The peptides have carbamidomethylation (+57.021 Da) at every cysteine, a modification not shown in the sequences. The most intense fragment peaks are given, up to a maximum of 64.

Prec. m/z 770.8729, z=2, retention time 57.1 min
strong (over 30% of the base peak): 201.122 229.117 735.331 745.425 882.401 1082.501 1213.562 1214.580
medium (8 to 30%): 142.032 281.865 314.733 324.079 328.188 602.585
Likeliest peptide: EVVMSIFDVENMK
Estimated probability: 90%
Mods: none
Chemical formula: C67H109N15O22S2
Theoretical neutral mass: 1539.7313 Da
Precursor error: -0.0 ppm
Matched intensity: 68%
Organism: Caenorhabditis elegans
Order taken from the database: E1-V2, S5-I6, D8-K13
Assigned peaks: {"a2": 201.12, "b2": 229.12, "b3": 328.19, "y6": 735.33, "y7": 882.40, "y9": 1082.50, "y10": 1213.56}

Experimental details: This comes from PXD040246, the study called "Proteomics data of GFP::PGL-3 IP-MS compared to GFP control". The specimen is from Caenorhabditis elegans. Experimental condition: material: embryos; treatment: heat stress (26 °C); extract: GFP-Trap immunoprecipitation. Digestion protease: trypsin. Run on Orbitrap Exploris 480, fragmented with HCD.